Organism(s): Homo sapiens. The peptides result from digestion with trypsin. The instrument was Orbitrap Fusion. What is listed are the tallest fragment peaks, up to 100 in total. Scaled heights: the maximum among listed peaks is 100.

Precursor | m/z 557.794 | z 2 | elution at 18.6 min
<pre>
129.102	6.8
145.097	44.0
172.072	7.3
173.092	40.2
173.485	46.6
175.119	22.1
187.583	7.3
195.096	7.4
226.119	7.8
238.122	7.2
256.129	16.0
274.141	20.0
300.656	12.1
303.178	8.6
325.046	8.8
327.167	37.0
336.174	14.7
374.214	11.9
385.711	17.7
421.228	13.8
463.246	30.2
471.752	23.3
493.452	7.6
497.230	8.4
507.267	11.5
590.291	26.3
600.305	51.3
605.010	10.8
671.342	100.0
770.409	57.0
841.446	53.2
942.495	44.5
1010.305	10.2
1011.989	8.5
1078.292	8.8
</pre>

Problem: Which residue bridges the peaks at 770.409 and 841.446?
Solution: A gap of 71.037 fits alanine (A), residue mass 71.037.

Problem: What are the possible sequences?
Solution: {"TATAVAHC[+57.0215]KR": "secure"}

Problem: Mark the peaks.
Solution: 671.342 -> y5; 770.409 -> y6; 841.446 -> y7; 600.305 -> y4; 942.495 -> y8; 145.097 -> a2; 173.092 -> b2; 327.167 -> b4-H2O; 463.246 -> y3; 471.752 -> y8++; 175.119 -> y1; 274.141 -> b3; 385.711 -> y6++; 256.129 -> b3-H2O; 336.174 -> y5++; 421.228 -> y7++; 507.267 -> y9++; 497.230 -> int AHC[+57.0215]K

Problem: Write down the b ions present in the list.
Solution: b2 and b3.

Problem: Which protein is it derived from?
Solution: Small ribosomal subunit protein uS9 (RPS16, P62249), residues 18 to 27.